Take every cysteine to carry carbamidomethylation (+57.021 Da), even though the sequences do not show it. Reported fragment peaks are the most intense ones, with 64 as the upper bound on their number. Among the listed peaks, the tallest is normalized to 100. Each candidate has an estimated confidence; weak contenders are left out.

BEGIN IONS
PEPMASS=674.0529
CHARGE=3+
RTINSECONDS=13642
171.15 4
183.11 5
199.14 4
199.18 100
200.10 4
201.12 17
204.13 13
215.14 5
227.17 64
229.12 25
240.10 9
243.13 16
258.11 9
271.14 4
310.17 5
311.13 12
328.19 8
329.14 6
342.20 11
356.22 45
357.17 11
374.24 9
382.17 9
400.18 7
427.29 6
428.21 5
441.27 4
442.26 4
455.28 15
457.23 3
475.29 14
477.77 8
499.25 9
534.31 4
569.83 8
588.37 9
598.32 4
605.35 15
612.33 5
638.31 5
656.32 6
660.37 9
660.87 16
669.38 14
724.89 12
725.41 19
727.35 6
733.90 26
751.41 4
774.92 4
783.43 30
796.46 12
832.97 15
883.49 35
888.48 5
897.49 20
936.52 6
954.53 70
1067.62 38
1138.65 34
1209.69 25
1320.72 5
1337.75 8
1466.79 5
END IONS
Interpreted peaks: 204.13 y2, 374.24 y4, 475.29 y5, 588.37 y6, 796.46 y8, 883.49 y9, 442.26 y9 2+, 954.53 y10, 477.77 y10 2+, 1067.62 y11, 534.31 y11 2+, 1138.65 y12, 569.83 y12 2+, 1209.69 y13, 605.35 y13 2+, 1337.75 y14, 669.38 y14 2+, 1466.79 y15, 733.90 y15 2+, 783.43 y16 2+, 832.97 y17 2+, 897.49 y18 2+, 227.17 b2, 356.22 b3, 455.28 b4, 936.52 y10-H2O, 1320.72 y14-NH3, 660.37 y14-H2O 2+, 660.87 y14-NH3 2+, 724.89 y15-H2O 2+, 774.92 y16-NH3 2+, 888.48 y18-H2O 2+, 199.18 a2, 427.29 a4, 171.15 internal VV-CO, 199.14 internal VV, 200.10 internal QA, 201.12 internal EV-CO, 215.14 internal LT, 229.12 internal EV, 240.10 internal EQ-H2O, 243.13 internal LE, 258.11 internal EQ, 271.14 internal QAA, 310.17 internal EVV-H2O, 311.13 internal EQA-H2O, 328.19 internal EVV, 329.14 internal EQA, 342.20 internal LEV, 357.17 internal VEQ, 400.18 internal EQAA, 428.21 internal VEQA, 441.27 internal LEVV, 457.23 internal EVVE
First choice: LLEVVEQAAIASAHLTGLGK
Probability: 99%
Error: +0.2 ppm | Explained intensity: 92% | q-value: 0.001 | Residues the ladder does not order: A13-H14, G17-L18, G19-K20

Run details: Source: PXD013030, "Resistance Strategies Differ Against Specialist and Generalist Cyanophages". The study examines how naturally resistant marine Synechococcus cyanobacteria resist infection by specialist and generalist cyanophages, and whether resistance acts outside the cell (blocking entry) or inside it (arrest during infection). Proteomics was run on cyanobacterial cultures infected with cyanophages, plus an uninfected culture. Recorded for this sample: organism: Synechococcus; treatment: cyanophage infection. Digestion enzyme: trypsin. Mass spectrometer: Q Exactive. Fragmentation method: HCD.